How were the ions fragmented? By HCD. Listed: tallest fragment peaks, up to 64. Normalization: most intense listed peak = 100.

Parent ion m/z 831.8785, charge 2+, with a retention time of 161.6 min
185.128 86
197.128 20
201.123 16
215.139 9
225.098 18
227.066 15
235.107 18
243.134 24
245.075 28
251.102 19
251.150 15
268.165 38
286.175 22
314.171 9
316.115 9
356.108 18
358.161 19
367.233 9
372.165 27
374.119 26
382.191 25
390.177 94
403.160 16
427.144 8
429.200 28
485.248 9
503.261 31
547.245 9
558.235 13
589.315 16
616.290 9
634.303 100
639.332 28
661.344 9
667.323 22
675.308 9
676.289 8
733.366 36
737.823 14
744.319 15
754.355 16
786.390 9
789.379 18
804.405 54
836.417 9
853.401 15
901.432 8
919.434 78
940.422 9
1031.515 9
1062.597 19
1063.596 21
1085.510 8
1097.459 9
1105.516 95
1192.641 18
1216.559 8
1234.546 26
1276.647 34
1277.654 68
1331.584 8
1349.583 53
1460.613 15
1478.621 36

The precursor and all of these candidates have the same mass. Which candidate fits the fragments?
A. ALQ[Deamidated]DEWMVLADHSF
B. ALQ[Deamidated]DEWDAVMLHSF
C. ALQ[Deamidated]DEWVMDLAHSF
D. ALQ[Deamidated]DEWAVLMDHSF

Result: B, ALQ[Deamidated]DEWDAVMLHSF. Match counts for b and y ions: 12 for A, 15 for B, 12 for C and 12 for D.

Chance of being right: 0.99
Fragment annotation:
b2+	185.128
int(LQ[Deamidated]-CO)	215.139
int(HS)	225.098
y2-H2O+	235.107
int(LQ[Deamidated])	243.134
int(Q[Deamidated]D)	245.075
int(LH)	251.150
a3+	286.175
b3+	314.171
int(Q[Deamidated]DE-H2O)	356.108
int(LQ[Deamidated]D)	358.161
y3-H2O+	372.165
int(Q[Deamidated]DE)	374.119
int(MLH)	382.191
y3+	390.177
b4+	429.200
y4-H2O+	485.248
y4+	503.261
b5+	558.235
y5-H2O+	616.290
y5+	634.303
y6+	733.366
b6+	744.319
y7-H2O+	786.390
y7+	804.405
y8-H2O+	901.432
y8+	919.434
y9+	1105.516
y10-H2O+	1216.559
y10+	1234.546
y11-H2O+	1331.584
y11+	1349.583
y12-H2O+	1460.613
y12+	1478.621